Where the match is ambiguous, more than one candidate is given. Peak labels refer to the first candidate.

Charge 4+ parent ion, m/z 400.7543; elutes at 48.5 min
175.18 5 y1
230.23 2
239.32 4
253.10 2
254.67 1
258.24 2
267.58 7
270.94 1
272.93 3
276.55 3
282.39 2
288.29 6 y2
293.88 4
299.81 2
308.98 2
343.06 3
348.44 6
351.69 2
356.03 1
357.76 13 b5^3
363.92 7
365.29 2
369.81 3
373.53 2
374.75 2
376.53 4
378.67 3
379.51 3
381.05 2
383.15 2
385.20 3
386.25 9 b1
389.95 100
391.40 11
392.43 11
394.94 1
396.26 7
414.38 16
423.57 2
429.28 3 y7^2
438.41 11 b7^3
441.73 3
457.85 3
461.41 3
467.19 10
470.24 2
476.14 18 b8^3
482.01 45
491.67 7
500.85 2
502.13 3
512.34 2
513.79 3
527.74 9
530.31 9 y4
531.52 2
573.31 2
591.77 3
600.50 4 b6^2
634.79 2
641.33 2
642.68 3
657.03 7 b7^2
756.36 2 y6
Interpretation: [TMT6plex]-RK[TMT6plex]TPEELLR 98%
Mods: a TMT 6/10/11-plex tag on the N-terminus and a TMT 6/10/11-plex tag on K2 | Formula: C65[13C]8H128N18[15N]2O19 | Precursor mass error: +0.5 ppm | Intensity explained: 21% | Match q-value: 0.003 | Protein match: Charged multivesicular body protein 2a (CHMP2A, O43633) | Location: 8-16 | Taxon: Homo sapiens

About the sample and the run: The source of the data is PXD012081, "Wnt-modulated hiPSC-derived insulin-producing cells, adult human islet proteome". Species sampled: Homo sapiens. Experimental condition: run type: fraction series; material: hiPSC-derived pancreatic endocrine cells and adult pancreatic islets (mixed in TMT pool); extract: basic pH reversed-phase peptide fraction. Digestion enzyme: trypsin. The instrument was Orbitrap Fusion, and the fragmentation method was CID. Fragment tolerance: 0.5 m/z.